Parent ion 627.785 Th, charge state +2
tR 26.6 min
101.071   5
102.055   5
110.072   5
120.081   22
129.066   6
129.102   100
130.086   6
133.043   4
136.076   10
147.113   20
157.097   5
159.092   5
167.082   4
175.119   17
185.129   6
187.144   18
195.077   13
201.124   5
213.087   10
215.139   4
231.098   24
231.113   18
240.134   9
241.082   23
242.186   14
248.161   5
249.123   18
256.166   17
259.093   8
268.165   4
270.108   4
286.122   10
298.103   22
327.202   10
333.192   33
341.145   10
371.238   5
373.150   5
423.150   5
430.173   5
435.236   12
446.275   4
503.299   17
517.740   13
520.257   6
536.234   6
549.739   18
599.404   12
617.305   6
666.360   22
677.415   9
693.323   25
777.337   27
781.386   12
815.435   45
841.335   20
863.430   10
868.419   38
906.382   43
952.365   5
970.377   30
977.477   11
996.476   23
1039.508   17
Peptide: EEGASDYGLWK
Chance of being right: 0.99
Modifications: none; Formula: C56H79N13O20; Calculated monoisotopic mass: 1253.5564 Da; Explained intensity: 40%; Protein match: Protein GPR108 (Gpr108, Q91WD0); Residues: 415-425; Species: Mus musculus; Precursor neutral mass: 1253.555 Da; Order not shown by the fragments: G3-A4
Interpreted peaks:
y1-H2O 129.10
y7 868.42
y2 333.19
a2 231.10
b2-H2O 241.08
y9 996.48
y5 666.36
b3-H2O 298.10
y1 147.11
y4 503.30
y6 781.39
imm Y 136.08
b2 259.09
y1-NH3 130.09
YGLW internal 520.26
imm W 159.09
a1 102.06
SDYG internal 423.15
y3 446.28

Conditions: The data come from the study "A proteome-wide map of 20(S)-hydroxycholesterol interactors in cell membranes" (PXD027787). The sample under study is from Mus musculus. Conditions of this sample: strain: NIH3T3; material: cell lysate; extract: biotinylated 20(S)-hydroxycholesterol probe pulldown. Protein digestion was performed with trypsin. Fragmentation by HCD.